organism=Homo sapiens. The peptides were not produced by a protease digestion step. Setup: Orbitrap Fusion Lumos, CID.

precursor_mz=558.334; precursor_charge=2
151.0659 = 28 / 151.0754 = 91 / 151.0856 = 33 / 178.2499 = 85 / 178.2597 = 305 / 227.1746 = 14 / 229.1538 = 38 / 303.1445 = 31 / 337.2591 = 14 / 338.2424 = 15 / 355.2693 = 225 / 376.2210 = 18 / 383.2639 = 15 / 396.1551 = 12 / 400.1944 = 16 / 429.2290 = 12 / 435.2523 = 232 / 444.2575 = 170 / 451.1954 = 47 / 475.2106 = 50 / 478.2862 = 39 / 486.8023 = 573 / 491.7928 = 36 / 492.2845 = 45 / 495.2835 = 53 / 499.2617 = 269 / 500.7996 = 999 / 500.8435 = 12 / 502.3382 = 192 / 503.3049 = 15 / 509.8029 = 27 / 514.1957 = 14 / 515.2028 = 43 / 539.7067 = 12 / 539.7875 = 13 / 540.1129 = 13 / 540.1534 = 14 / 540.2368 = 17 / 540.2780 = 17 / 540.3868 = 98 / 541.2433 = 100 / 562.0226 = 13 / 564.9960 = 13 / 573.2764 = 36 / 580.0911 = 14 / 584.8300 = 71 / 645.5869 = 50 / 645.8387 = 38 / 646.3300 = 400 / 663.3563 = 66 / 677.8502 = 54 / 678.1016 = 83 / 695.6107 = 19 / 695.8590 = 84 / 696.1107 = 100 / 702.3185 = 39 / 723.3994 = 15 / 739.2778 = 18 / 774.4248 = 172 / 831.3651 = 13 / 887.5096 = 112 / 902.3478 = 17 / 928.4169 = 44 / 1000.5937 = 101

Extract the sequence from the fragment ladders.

The precursor is at m/z 558.334, its charge is 2+, and its neutral mass is 1114.653 Da.

b-ion ladder, read starting at the N-terminus, from a single proton (1.007):
b? 400.1944: +399.1871 = an unassigned stretch
b? 499.2617: +99.0673 = V
b? 646.3300: +147.0683 = F
b? 774.4248: +128.0948 = K
b? 887.5096: +113.0848 = L/I
b? 1000.5937: +113.0841 = L/I
The gap from the last b ion to the whole peptide (MH+, less water) is 97.06, which corresponds to P

Reading, N- to C-terminus: <gap 399.1871>VFKLLP (unresolved stretches are given as masses). Mass does not tell L from I, so L stands for either.

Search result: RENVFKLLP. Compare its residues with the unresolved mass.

REN accounts for the 399.1871 gap (calc. 399.187).
Peptide mass: 1114.650 Da (calculated).

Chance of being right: 99%
Ions assigned: 227.17 -> internal-LL, 229.15 -> y_2, 355.27 -> internal-KLL, 400.19 -> b_3, 435.25 -> b_7-H2O^2+, 444.26 -> b_7^2+, 491.79 -> b_8-H2O^2+, 492.28 -> b_8-NH3^2+, 499.26 -> b_4, 500.80 -> b_8^2+, 502.34 -> internal-FKLL, 646.33 -> b_5, 774.42 -> b_6, 887.51 -> b_7, 1000.59 -> b_8